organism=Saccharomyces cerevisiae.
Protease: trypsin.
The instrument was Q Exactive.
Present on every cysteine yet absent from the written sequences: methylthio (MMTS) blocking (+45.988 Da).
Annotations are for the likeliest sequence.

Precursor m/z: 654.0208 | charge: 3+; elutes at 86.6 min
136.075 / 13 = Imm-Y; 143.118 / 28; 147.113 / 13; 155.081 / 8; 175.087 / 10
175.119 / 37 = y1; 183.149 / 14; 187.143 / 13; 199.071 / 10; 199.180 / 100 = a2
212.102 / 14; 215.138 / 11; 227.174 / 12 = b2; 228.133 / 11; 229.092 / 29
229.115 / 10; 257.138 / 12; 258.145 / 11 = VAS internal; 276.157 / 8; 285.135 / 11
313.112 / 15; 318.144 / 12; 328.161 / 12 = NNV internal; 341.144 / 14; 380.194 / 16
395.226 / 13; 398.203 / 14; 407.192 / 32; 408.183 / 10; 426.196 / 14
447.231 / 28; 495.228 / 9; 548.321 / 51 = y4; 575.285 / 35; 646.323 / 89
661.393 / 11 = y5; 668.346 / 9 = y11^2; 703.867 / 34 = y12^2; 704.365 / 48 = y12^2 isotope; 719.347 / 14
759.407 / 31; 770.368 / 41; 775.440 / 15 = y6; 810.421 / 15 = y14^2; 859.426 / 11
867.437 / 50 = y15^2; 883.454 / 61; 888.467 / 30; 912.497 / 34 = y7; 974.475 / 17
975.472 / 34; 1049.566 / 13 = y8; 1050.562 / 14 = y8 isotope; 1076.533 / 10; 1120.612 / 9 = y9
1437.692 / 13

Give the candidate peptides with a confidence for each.
LINNVASQAHHNIPYLR
Match probability: 99%

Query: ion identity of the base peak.
The peak at m/z 199.180 belongs to a2, i.e. the first 2 residues (LI), charge 1+, minus CO.

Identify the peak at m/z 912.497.
The m/z 912.497 peak is y7, meaning the last 7 residues (HNIPYLR), charge 1+.

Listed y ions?
y1, y4, y5, y6, y7, y8, y9, y11, y12, y14 and y15.

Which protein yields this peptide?
Nuclear protein STH1/NPS1 (STH1, P32597), residues 261 to 277.